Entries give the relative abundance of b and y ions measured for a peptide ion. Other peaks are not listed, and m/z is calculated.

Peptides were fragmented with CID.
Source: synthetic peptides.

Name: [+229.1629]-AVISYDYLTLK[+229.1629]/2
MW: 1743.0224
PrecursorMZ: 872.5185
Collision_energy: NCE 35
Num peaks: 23
301.207 42 b_1
376.276 54 y_1
400.276 72 b_2
489.360 33 y_2
513.360 57 b_3
572.826 6 y_7 2+
590.407 60 y_3
600.392 31 b_4
672.884 4 y_9 2+
703.492 32 y_4
722.418 3 y_10 2+
763.455 23 b_5
866.555 39 y_5
878.482 72 b_6
981.582 42 y_6
1041.545 38 b_7
1144.645 37 y_7
1154.630 41 b_8
1231.677 100 y_8
1255.677 21 b_9
1344.761 59 y_9
1368.761 7 b_10
1443.830 28 y_10

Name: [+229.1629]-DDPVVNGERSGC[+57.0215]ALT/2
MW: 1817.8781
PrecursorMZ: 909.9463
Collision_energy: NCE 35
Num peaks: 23
345.197 13 b_1
460.224 82 b_2
557.277 1 b_3
606.315 3 b_9 2+
649.831 1 b_10 2+
656.345 6 b_4
678.341 1 b_11 2+
755.414 8 b_5
758.357 6 b_12 2+
764.372 7 y_7
793.875 16 b_13 2+
850.417 36 b_14 2+
869.457 6 b_6
893.415 1 y_8
926.478 1 b_7
950.436 5 y_9
1055.521 7 b_8
1064.479 8 y_10
1163.547 6 y_11
1262.616 1 y_12
1298.654 2 b_10
1359.669 100 y_13
1474.695 8 y_14

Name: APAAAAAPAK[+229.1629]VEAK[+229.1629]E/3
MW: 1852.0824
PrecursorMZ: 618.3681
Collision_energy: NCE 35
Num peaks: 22
240.134 5 b_3
311.171 5 b_4
382.208 7 b_5
453.246 11 b_6
505.318 3 y_2
524.283 22 b_7
525.319 11 b_10 2+
574.853 7 b_11 2+
576.355 25 y_3
581.366 4 y_6 2+
639.374 2 b_12 2+
665.411 100 y_8 2+
674.893 2 b_13 2+
692.373 2 b_9
700.929 38 y_9 2+
705.398 3 y_4
736.448 49 y_10 2+
771.966 35 y_11 2+
804.466 4 y_5
807.485 13 y_12 2+
843.004 14 y_13 2+
853.522 2 b_14 2+

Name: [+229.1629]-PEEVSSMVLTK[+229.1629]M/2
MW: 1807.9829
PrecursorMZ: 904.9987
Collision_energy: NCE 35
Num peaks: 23
456.266 30 b_2
507.316 22 y_2
585.308 53 b_3
608.364 34 y_3
612.848 2 y_9 2+
677.370 1 y_10 2+
684.377 35 b_4
721.448 41 y_4
741.891 6 y_11 2+
771.409 31 b_5
820.516 25 y_5
830.473 100 b_11 2+
858.441 18 b_6
951.557 14 y_6
989.481 25 b_7
1038.589 25 y_7
1088.550 39 b_8
1125.621 49 y_8
1201.634 24 b_9
1224.689 31 y_9
1302.681 10 b_10
1353.732 17 y_10
1482.775 4 y_11

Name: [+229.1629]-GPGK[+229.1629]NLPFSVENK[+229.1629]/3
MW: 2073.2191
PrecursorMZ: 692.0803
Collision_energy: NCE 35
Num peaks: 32
287.192 7 b_1
376.276 14 y_1
399.766 6 b_4 2+
403.234 1 y_5 2+
441.266 2 b_3
456.787 53 b_5 2+
490.319 32 y_2
513.329 100 b_6 2+
525.295 6 y_7 2+
561.855 9 b_7 2+
581.837 2 y_8 2+
619.361 37 y_3
635.390 47 b_8 2+
638.859 2 y_9 2+
678.906 17 b_9 2+
718.430 20 y_4
728.440 23 b_10 2+
792.961 46 b_11 2+
798.524 6 b_4
805.462 36 y_5
817.488 5 y_10 2+
845.998 4 y_11 2+
849.983 14 b_12 2+
894.525 30 y_12 2+
912.567 10 b_5
952.530 17 y_6
1025.651 14 b_6
1049.583 67 y_7
1162.667 5 y_8
1269.772 2 b_8
1276.710 2 y_9
1455.872 1 b_10